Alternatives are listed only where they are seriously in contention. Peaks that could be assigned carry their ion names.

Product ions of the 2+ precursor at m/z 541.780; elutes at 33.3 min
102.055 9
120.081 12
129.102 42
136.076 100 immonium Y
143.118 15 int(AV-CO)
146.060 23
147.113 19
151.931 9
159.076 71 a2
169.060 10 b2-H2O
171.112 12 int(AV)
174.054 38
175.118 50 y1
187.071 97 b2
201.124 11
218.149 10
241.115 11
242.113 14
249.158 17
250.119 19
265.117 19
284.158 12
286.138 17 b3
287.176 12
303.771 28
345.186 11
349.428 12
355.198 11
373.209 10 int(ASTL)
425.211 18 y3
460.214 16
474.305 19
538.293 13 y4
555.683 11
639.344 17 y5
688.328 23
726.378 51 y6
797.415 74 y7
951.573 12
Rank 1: DAVASTLYSR (99%)
Intensity explained: 57%; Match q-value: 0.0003; Source protein: Neither inactivation nor afterpotential protein C (ninaC, P10676); Position in protein: 668-677; Observed mass: 1081.545 Da

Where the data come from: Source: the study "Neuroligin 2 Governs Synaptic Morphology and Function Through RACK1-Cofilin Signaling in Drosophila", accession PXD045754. Biological source: Drosophila melanogaster. Conditions of this sample: extract: affinity pull-down. Cleaved with trypsin. Instrument and fragmentation method: Q Exactive, HCD.